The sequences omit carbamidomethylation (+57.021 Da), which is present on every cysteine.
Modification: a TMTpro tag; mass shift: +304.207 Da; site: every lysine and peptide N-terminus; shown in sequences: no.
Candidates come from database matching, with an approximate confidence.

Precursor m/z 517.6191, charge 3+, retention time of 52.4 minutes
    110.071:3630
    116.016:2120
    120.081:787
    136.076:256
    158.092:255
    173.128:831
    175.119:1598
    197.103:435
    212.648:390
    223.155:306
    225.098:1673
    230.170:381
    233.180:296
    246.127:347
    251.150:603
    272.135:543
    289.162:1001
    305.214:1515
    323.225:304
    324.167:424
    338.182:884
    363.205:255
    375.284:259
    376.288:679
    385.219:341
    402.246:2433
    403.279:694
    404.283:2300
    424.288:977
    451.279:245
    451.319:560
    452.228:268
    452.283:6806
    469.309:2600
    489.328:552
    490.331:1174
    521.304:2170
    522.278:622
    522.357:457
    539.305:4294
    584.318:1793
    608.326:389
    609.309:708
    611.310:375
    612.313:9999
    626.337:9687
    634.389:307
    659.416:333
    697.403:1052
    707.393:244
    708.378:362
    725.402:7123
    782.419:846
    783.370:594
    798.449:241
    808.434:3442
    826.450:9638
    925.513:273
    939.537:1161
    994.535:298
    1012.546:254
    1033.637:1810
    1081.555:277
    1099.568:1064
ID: FCITVSHLNR [99%]
Modified residues: only the fixed ones
Chemical formula: C62[13C]7H112N18[15N]2O18S
Mass error: -0.3 ppm
Cleavages seen: 9 of 9
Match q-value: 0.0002
Protein: Peroxisomal biogenesis factor 11 beta (Pex11b, Q4KM24)
Assigned peaks: 110.071 -> imm H, 120.081 -> imm F, 158.092 -> y_1-NH3, 175.119 -> y_1, 197.103 -> internal-SH-CO, 223.155 -> internal-HL-CO, 225.098 -> internal-SH, 251.150 -> internal-HL, 272.135 -> y_2-NH3, 289.162 -> y_2, 305.214 -> cleaved tag, 324.167 -> internal-VSH, 338.182 -> internal-SHL, 363.205 -> y_6^2, 385.219 -> y_3-NH3, 402.246 -> y_3, 424.288 -> a_1, 452.228 -> internal-SHLN, 452.283 -> b_1, 522.278 -> y_4-NH3, 539.305 -> y_4, 584.318 -> a_2, 608.326 -> y_5-H2O, 609.309 -> y_5-NH3, 612.313 -> b_2, 626.337 -> y_5, 697.403 -> a_3, 707.393 -> b_3-H2O, 708.378 -> y_6-NH3, 725.402 -> b_3, 798.449 -> a_4, 808.434 -> b_4-H2O, 826.450 -> b_4, 925.513 -> b_5, 939.537 -> y_8, 994.535 -> b_6-H2O, 1012.546 -> b_6, 1081.555 -> y_9-H2O, 1099.568 -> y_9

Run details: Sample species: Rattus norvegicus. The protease used was trypsin. The spectra were recorded on Q Exactive HF.